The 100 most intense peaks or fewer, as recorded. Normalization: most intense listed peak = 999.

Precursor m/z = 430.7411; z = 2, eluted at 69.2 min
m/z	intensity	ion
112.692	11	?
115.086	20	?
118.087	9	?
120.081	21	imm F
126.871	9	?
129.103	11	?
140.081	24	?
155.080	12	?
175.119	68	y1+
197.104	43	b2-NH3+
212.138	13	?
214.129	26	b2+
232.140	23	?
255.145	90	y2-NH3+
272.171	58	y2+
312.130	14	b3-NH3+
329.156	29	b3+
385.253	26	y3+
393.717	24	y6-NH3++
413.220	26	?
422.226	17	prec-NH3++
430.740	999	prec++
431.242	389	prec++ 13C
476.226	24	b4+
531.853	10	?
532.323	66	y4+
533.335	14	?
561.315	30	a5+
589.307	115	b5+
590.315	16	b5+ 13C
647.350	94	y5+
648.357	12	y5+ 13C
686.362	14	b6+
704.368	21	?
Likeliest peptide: GRDFLPR [0.99]
Chemical formula: C38H61N13O10 | Calculated mass: 859.4664 Da | Matched intensity: 92% | Bonds covered: 5 of 6 | Order not fixed by the main ion series: G1-R2

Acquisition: Species in the dataset: Homo sapiens and Mus musculus. Experimental condition: strain: C57BL/6; material: cerebellum; genotype: wild type; extract: whole tissue lysate (8 M urea); method: Orbitrap Exploris 480. Protease used: trypsin. For these spectra the fragmentation method was HCD.